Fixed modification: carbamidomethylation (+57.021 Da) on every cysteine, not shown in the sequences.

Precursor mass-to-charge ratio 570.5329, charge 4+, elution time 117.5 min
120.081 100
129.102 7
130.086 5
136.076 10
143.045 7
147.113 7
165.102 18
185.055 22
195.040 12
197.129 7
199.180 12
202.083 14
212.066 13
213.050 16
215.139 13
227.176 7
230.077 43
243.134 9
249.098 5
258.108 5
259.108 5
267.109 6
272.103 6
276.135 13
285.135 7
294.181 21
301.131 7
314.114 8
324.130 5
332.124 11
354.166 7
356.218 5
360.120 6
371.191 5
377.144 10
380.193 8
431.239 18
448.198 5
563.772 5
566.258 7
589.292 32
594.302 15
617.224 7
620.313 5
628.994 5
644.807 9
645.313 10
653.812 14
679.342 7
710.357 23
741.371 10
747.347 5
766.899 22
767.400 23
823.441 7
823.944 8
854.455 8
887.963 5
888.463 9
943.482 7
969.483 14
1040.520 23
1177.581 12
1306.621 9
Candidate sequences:
1) DNFQELLLEHADLFYHFK - 99%
Elemental formula: C108H151N25O30 | Protein's organism: Trichoplusia ni | Measured neutral mass: 2278.102 Da | Residues whose order the peaks leave open: D1-N2
Annotation:
120.081 100 Imm-F
129.102 7 y1-H2O
130.086 5 y1-NH3
136.076 10 Imm-Y
143.045 7 ?
147.113 7 y1
165.102 18 ?
185.055 22 ?
195.040 12 ?
197.129 7 ?
199.180 12 int. LL-CO
202.083 14 a2
212.066 13 b2-H2O
213.050 16 b2-NH3
215.139 13 int. EL-CO
227.176 7 int. LL
230.077 43 b2
243.134 9 int. EL
249.098 5 int. EH-H2O
258.108 5 int. QE
259.108 5 ?
267.109 6 int. EH
272.103 6 ?
276.135 13 int. FQ
285.135 7 int. HF
294.181 21 y2
301.131 7 int. YH
314.114 8 ?
324.130 5 int. HAD
332.124 11 ?
354.166 7 ?
356.218 5 int. ELL
360.120 6 b3-NH3
371.191 5 y5^2
377.144 10 b3
380.193 8 int. LEH
431.239 18 y3
448.198 5 int. FYH
563.772 5 ?
566.258 7 ?
589.292 32 y9^2
594.302 15 y4
617.224 7 b5-NH3
620.313 5 ?
628.994 5 ?
644.807 9 y10-H2O^2
645.313 10 y10-H2O^2 13C
653.812 14 y10^2
679.342 7 ?
710.357 23 y11^2
741.371 10 y5
747.347 5 ?
766.899 22 y12^2
767.400 23 y12^2 13C
823.441 7 y13^2
823.944 8 y13^2 13C
854.455 8 y6
887.963 5 y14^2
888.463 9 y14^2 13C
943.482 7 y15-NH3^2
969.483 14 y7
1040.520 23 y8
1177.581 12 y9
1306.621 9 y10

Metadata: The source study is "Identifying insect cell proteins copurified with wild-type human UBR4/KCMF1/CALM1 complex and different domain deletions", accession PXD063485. Sampled organism(s): Trichoplusia ni. Protease for the digest: trypsin. Measured on Orbitrap Exploris 480 (HCD).